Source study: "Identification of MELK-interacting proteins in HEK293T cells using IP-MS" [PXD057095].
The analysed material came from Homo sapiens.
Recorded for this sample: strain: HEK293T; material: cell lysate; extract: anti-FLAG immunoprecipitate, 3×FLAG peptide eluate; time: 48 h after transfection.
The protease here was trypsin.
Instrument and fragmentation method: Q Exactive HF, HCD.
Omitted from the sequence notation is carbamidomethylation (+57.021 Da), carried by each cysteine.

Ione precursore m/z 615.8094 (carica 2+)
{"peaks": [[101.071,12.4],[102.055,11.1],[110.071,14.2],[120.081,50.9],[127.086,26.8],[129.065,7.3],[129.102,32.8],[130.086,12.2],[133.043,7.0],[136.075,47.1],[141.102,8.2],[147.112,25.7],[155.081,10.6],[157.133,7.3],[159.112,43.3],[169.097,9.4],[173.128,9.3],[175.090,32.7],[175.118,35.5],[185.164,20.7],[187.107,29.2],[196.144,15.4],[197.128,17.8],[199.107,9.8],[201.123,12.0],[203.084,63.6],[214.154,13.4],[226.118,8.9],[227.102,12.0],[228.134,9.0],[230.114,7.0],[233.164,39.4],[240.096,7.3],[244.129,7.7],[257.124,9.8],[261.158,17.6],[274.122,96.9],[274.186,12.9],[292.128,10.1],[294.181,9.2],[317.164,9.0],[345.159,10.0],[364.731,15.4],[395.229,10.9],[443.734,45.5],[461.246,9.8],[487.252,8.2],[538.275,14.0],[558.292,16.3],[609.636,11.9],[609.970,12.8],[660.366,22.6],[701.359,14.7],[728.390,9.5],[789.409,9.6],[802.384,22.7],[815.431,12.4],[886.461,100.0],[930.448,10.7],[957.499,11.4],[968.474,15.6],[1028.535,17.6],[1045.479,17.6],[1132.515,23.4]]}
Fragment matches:
| m/z | ion |
|---|---|
| 175.118 | y1 +R |
| 274.186 | y2 +V |
| 660.366 | y6 |
| 789.409 | y7 +E |
| 886.461 | y8 +P |
| 443.734 | y8^2+ |
| 957.499 | y9 +A |
| 1028.535 | y10 +A |
| 203.084 | b2 +AM |
| 274.122 | b3 +A |
| 345.159 | b4 +A |
| 175.090 | a2 |
| 317.164 | a4 |
| 102.055 | immonium E |
Call: AMAAPESGLEVR (secure, 99%)
PTMs: none
Formula: C51H87N15O18S
Share of listed intensity explained: 37%
Cleavages seen: 7 of 11
From protein: Segment polarity protein dishevelled homolog DVL-2 (DVL2, O14641)
Location: 429-440
Protein's organism: Homo sapiens
Order not shown by the fragments: A1-M2, S7-E10